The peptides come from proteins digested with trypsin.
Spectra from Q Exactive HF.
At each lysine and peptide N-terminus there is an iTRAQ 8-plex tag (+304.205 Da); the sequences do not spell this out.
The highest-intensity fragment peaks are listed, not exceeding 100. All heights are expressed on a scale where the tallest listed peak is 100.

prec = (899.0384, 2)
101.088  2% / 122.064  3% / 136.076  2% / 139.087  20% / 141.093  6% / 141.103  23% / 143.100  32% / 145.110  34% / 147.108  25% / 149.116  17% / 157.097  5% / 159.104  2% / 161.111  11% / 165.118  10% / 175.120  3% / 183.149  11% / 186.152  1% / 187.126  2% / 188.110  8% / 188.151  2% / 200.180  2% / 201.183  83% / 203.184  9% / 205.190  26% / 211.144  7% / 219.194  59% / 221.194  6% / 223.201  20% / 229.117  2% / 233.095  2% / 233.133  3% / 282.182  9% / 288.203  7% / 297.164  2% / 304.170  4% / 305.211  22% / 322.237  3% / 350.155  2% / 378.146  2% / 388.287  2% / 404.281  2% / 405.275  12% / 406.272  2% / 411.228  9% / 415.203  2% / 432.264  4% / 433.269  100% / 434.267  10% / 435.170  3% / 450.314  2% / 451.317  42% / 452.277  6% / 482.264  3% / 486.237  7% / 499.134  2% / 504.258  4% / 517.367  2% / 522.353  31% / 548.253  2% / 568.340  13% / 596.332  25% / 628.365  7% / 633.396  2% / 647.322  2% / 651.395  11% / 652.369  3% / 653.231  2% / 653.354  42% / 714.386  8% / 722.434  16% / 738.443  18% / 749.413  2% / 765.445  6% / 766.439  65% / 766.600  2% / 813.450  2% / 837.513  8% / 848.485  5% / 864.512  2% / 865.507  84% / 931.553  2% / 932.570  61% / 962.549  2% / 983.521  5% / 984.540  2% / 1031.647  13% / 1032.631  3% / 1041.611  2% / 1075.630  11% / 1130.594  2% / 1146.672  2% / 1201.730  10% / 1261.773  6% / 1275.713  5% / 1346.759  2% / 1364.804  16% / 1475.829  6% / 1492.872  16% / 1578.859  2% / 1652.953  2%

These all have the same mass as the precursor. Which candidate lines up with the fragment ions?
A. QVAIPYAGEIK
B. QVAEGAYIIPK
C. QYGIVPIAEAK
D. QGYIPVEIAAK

Choice C, QYGIVPIAEAK. For the b and y ions, the match counts are 4 for A, 4 for B, 18 for C and 10 for D.

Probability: 99%
Matched peaks: 136.076 -> Imm-Y, 183.149 -> int PI-CO, 211.144 -> int PI, 282.182 -> int PIA, 305.211 -> tag ion, 405.275 -> a1, 433.269 -> b1, 451.317 -> y1, 522.353 -> y2, 568.340 -> a2, 596.332 -> b2, 651.395 -> y3, 653.354 -> b3, 722.434 -> y4, 738.443 -> a4, 749.413 -> b4-NH3, 766.439 -> b4, 837.513 -> a5, 848.485 -> b5-NH3, 865.507 -> b5, 932.570 -> y6, 962.549 -> b6, 1031.647 -> y7, 1075.630 -> b7, 1146.672 -> b8, 1201.730 -> y9, 1275.713 -> b9, 1346.759 -> b10, 1364.804 -> y10